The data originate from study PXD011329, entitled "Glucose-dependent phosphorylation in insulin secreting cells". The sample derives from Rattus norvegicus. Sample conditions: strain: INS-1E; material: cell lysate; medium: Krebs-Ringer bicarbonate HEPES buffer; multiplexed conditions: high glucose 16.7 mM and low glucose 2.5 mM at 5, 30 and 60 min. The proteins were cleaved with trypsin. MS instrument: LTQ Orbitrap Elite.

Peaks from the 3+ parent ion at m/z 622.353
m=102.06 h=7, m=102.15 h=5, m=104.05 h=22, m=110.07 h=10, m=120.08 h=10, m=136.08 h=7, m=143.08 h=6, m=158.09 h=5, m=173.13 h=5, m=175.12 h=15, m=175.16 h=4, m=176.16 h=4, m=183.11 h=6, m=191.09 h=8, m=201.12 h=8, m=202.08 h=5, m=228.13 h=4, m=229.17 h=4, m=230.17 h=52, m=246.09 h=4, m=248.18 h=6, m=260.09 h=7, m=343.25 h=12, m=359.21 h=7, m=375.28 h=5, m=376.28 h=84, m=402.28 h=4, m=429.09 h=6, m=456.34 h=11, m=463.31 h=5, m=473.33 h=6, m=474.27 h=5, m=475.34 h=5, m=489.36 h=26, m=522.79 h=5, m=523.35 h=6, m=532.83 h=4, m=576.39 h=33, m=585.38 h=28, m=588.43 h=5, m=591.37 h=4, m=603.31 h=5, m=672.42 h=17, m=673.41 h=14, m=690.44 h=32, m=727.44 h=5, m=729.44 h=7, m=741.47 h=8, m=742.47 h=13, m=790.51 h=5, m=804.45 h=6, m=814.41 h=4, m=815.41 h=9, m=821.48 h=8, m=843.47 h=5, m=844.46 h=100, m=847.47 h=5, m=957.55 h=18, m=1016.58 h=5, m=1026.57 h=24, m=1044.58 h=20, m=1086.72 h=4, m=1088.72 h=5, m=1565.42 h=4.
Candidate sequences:
1) [TMT6plex]-LLESGDLSMNSIK[TMT6plex] [0.99]
Monoisotopic mass: 1864.0381 Da
Bond coverage: 11 of 12
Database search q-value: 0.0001
Observed mass: 1864.037 Da
Order taken from the database: S4-G5
Annotation: 376.28 y1, 489.36 y2, 576.39 y3, 690.44 y4, 821.48 y5, 343.25 b1, 456.34 b2, 585.38 b3, 729.44 b5, 844.46 b6, 957.55 b7, 1044.58 b8, 672.42 y4-H2O, 673.41 y4-NH3, 804.45 y5-NH3, 1026.57 b8-H2O, 1016.58 a8, 173.13 int LS-CO, 183.11 int LS-H2O, 201.12 int LS, 202.08 int NS, 246.09 int MN, 260.09 int SGD, 102.06 Imm-E, 104.05 Imm-M, 230.17 tag ion